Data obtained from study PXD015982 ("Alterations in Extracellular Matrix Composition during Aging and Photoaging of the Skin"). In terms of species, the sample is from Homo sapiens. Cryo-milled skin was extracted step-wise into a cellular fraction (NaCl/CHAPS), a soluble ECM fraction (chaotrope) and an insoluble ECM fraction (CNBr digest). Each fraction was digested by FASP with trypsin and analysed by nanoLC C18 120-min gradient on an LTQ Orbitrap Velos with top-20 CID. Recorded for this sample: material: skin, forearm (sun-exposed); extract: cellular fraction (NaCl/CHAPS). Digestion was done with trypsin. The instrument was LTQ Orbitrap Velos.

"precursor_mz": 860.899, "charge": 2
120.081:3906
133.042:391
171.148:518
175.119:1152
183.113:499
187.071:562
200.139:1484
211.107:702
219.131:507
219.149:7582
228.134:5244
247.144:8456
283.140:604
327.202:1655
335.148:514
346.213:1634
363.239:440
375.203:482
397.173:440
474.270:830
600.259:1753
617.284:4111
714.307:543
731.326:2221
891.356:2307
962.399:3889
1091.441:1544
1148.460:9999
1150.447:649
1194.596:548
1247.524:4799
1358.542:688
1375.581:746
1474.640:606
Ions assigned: 120.081 Imm-F | 133.042 Imm-C(cam) | 175.119 y1 | 187.071 int. GE | 200.139 int. VQ-CO | 219.149 a2 | 228.134 int. VQ | 247.144 b2 | 283.140 int. PNA | 327.202 int. VVQ | 335.148 y2 | 346.213 b3 | 474.270 b4 | 600.259 y5-NH3 | 617.284 y5 | 714.307 y6-NH3 | 731.326 y6 | 891.356 y7 | 962.399 y8 | 1091.441 y9 | 1148.460 y10 | 1247.524 y11 | 1358.542 y12-NH3 | 1375.581 y12 | 1474.640 y13
Best candidate: FVVQVGEAC[Carbamidomethyl]NPNAC[Carbamidomethyl]R (0.99)
PTMs: carbamidomethylation on C9 and carbamidomethylation on C14
Formula: C71H113N23O23S2
Theoretical neutral mass: 1719.7821 Da
Explained intensity: 93%
Backbone bonds with an ion: 11 of 14
Observed mass: 1719.783 Da
Residues the ladder does not order: F1-V2, P11-A13